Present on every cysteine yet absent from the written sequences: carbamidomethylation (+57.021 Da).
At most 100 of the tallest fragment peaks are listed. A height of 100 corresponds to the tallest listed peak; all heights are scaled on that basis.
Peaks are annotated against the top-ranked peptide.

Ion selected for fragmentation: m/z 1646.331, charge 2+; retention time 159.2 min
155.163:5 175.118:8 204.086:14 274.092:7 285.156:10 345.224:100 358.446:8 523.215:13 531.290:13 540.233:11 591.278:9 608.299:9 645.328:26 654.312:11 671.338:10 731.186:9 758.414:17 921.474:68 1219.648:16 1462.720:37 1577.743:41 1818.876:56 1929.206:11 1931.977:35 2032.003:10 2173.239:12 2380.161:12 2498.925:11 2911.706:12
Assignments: {"y1+": 175.118, "y3+": 345.224, "y5+": 531.290, "y6+": 645.328, "y7+": 758.414, "y8+": 921.474, "y11+": 1219.648, "y13+": 1462.720, "y14+": 1577.743, "y17+": 1818.876, "y18+": 1931.977, "b3+": 285.156, "b7+": 671.338, "b6-H2O+": 540.233, "b7-NH3+": 654.312}
Possible sequences:
- GNIDGTILEYNAVLGALDNEANIYLNADGLR [90%]
Elemental formula: C143H227N39O50
Monoisotopic mass: 3290.6419 Da
Intensity explained: 76%
Neutral mass: 3290.647 Da
Residues the ladder does not order: G1-I3, D4-I7, L8-V13, G15-L17, N19-E20, A21-I23, A27-D28, G29-L30

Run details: The origin of the sample is Salmo salar. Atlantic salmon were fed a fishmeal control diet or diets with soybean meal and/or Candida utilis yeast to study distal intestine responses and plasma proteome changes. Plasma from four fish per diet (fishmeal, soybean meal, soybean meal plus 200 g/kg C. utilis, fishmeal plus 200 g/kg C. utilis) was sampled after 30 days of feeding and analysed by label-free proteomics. The sample: material: blood plasma. enzyme=trypsin. Instrument used: Q Exactive.